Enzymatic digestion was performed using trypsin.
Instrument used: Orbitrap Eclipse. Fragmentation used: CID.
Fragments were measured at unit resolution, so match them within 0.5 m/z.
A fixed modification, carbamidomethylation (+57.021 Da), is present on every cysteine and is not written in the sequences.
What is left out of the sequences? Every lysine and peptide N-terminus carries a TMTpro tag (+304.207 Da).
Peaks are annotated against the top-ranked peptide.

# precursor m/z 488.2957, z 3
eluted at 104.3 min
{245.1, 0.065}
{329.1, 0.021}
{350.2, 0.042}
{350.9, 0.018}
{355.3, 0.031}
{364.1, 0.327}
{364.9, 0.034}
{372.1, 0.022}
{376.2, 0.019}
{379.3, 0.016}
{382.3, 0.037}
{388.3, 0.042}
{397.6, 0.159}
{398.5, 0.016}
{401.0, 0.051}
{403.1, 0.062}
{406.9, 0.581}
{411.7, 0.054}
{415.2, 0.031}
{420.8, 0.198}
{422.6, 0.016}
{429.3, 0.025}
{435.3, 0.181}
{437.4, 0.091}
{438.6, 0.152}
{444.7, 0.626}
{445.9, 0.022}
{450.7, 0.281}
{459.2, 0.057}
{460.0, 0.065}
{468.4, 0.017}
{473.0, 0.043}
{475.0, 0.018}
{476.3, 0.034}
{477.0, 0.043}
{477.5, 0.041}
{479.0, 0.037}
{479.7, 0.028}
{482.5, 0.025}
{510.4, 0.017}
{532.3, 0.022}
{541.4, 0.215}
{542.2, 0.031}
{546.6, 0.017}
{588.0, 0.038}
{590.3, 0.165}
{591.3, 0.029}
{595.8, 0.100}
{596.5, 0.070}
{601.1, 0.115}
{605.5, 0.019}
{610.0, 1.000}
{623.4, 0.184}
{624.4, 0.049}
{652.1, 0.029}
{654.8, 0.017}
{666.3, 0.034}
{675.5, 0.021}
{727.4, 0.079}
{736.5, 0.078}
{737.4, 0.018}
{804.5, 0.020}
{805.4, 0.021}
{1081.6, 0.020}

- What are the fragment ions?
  {"245.1": "y(2) +LL", "382.3": "y(3) +H", "623.4": "y(5) +LQ", "736.5": "y(6) +I", "437.4": "y(7)^2 +H", "376.2": "b(1) +A", "590.3": "b(3) +VD", "727.4": "b(4) +H", "420.8": "b(5)^2 +I", "1081.6": "b(7) +LQ", "541.4": "b(7)^2", "610.0": "b(8)^2 +H", "406.9": "b(8)^3", "666.3": "b(9)^2 +L", "444.7": "b(9)^3", "601.1": "b(8)-18^2", "364.1": "b(4)^2 or y(3)-18", "591.3": "b(3) iso1", "624.4": "y(5) iso1", "737.4": "y(6) iso1"}

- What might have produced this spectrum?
  AVDHILQHLL
Probability: 0.99

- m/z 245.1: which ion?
  m/z 245.1 represents y(2), namely the last 2 residues (LL), charge 1+.